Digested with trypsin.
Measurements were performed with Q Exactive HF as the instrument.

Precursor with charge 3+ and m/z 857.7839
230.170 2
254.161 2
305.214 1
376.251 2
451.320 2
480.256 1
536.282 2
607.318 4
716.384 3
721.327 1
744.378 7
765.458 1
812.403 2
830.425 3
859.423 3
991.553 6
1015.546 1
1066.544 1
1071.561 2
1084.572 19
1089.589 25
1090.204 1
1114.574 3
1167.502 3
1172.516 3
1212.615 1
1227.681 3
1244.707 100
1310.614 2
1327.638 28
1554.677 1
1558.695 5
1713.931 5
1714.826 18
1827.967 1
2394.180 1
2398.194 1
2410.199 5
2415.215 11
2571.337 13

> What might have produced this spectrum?
(+304.21)-AC(+57.02)AHNPTGVDPRPEQWK(+304.21)
Conf.: high
Other candidates: n/a

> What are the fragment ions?
254.161,internal-PR
305.214,whole tag
376.251,b1
451.320,y1
480.256,internal-PRPE
536.282,b2
607.318,b3
716.384,a4
744.378,b4
765.458,y3
830.425,b13-H2O(2+)
991.553,y5
1212.615,b9
1227.681,y7-NH3
1244.707,y7
1310.614,b10-NH3
1327.638,b10
1713.931,y12
1827.967,y13
2571.337,precursor